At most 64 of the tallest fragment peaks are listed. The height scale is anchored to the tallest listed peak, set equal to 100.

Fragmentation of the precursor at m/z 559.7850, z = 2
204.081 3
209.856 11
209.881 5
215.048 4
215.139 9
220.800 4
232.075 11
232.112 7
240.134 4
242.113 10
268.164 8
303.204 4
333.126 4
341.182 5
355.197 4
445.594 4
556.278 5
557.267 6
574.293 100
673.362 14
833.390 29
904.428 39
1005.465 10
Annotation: 574.293: y5; 673.362: y6; 833.390: y7; 904.428: y8; 1005.465: y9; 215.139: b2; 556.278: y5-H2O; 557.267: y5-NH3; 268.164: b3-H2O; 204.081: int(AC[Carbamidomethyl]-CO); 232.075: int(AC[Carbamidomethyl])
Proposed peptide: ITAC[Carbamidomethyl]VPSQSR (prob. 0.99)
Chemical formula: C45H79N15O16S
Calculated mass: 1117.5550 Da
Error: +0.4 ppm
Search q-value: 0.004
Protein: Phycobilisome 7.8 kDa linker polypeptide, allophycocyanin-associated, core (apcC, O68971)
Residues: 6-15
Measured neutral mass: 1117.555 Da
Stretches of unproven order: P6-R10

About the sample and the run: Organisms in this study: Synechococcus sp. and Picosynechococcus sp. PCC 7002. Experimental condition: strain: PCC 7002; material: cells; medium: A+ medium, 37 °C, continuous light; treatment: biotin-phenol 2.5 mM 30 min then H2O2 10 mM 1 min (APEX2 labelling); extract: streptavidin enrichment of biotinylated proteins, on-bead trypsin digest. Protease: trypsin. Data were collected on Q Exactive HF-X. Peaks come from MaxQuant's processed lists, in which most multiply charged fragments are given as 1+.